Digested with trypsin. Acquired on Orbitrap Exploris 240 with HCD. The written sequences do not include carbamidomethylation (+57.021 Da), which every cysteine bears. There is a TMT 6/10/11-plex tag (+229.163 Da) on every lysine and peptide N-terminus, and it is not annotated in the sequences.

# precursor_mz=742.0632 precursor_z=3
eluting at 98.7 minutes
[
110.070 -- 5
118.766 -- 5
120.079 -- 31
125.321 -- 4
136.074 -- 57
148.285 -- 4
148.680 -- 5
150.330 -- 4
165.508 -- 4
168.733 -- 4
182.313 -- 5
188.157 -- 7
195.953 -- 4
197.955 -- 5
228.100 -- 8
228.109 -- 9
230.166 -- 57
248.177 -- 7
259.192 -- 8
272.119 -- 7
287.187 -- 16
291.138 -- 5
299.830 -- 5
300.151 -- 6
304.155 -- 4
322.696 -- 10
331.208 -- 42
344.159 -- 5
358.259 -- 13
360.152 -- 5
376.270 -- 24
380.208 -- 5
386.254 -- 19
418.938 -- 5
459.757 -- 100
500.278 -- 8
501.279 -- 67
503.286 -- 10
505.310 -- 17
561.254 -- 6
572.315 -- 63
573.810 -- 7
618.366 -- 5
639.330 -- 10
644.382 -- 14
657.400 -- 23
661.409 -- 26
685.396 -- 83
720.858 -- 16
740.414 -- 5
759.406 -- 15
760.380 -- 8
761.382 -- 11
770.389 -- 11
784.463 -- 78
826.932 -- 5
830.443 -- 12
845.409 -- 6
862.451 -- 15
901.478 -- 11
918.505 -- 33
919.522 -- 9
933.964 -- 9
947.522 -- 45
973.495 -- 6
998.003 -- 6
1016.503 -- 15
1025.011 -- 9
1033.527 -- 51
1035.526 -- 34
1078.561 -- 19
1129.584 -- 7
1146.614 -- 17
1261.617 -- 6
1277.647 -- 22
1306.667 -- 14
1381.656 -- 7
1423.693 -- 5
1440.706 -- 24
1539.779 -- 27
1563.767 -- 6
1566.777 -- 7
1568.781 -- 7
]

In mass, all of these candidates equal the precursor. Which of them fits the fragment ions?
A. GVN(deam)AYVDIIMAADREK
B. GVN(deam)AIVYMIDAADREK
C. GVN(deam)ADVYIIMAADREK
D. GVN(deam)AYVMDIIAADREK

B fits best. The matched b and y ions number 14 for A, 24 for B, 14 for C and 14 for D.

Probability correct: 99%
What each peak is:
ion	m/z
y1	376.27
y2	505.31
y3	661.41
y3^2	331.21
y6	918.51
y6^2	459.76
y7	1033.53
y8	1146.61
y8^2	573.81
y9	1277.65
y9^2	639.33
y10	1440.71
y10^2	720.86
y11	1539.78
y11^2	770.39
y12^2	826.93
y13^2	862.45
b1	287.19
b2	386.25
b3	501.28
b4	572.32
b5	685.40
b6	784.46
b7	947.52
b8	1078.56
b10	1306.67
b13	1563.77
y3-NH3	644.38
y3-NH3^2	322.70
y4-NH3	759.41
y4-NH3^2	380.21
y5-NH3	830.44
y6-NH3	901.48
y7-NH3	1016.50
y8-NH3	1129.58
y10-NH3	1423.69
y11-H2O^2	761.38
a1	259.19
a2	358.26
a5	657.40
int. N(deam)AI	300.15
int. MID	360.15
imm. Y	136.07
cleaved tag	230.17